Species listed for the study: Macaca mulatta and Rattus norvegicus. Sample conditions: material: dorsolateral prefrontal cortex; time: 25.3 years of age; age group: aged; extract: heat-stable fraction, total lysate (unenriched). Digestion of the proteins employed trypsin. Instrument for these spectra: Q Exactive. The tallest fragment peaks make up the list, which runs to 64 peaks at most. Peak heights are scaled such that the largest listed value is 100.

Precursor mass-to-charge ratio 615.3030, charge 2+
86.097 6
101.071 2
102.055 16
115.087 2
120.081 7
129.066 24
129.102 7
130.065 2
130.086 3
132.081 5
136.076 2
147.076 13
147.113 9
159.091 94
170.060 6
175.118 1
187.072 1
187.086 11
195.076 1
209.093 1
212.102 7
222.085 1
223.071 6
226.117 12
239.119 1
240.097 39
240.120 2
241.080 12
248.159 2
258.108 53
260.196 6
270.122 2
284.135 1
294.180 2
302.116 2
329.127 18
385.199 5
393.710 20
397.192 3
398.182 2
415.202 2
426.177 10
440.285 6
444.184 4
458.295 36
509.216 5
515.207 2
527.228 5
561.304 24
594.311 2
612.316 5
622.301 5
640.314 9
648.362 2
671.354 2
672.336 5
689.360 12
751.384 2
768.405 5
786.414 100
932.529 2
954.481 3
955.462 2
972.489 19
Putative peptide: EQWPQCPTIK
Probability: 99%
Other contenders: n/a
Modified residues: none; Formula: C55H84N14O16S; Intensity explained: 81%; Bonds covered: 7 of 9; Residues the ladder does not order: E1-Q2, P7-T8
Marked peaks: 86.097: immonium L/I, 101.071: immonium Q, 102.055: a1+, 129.102: y1-H2O+, 130.086: y1-NH3+, 147.113: y1+, 159.091: immonium W, 226.117: internal-PQ, 240.097: b2-H2O+, 241.080: b2-NH3+, 258.108: b2+, 260.196: y2+, 302.116: internal-CPT, 329.127: internal-PQC, 385.199: y7-NH3++, 393.710: y7++, 415.202: internal-CPTI, 426.177: b3-H2O+, 440.285: y4-H2O+, 444.184: b3+, 458.295: y4+, 515.207: internal-WPQC, 527.228: internal-PQCPT, 561.304: y5+, 640.314: internal-PQCPTI, 671.354: y6-H2O+, 672.336: y6-NH3+, 689.360: y6+, 768.405: y7-H2O+, 786.414: y7+, 954.481: y8-H2O+, 955.462: y8-NH3+, 972.489: y8+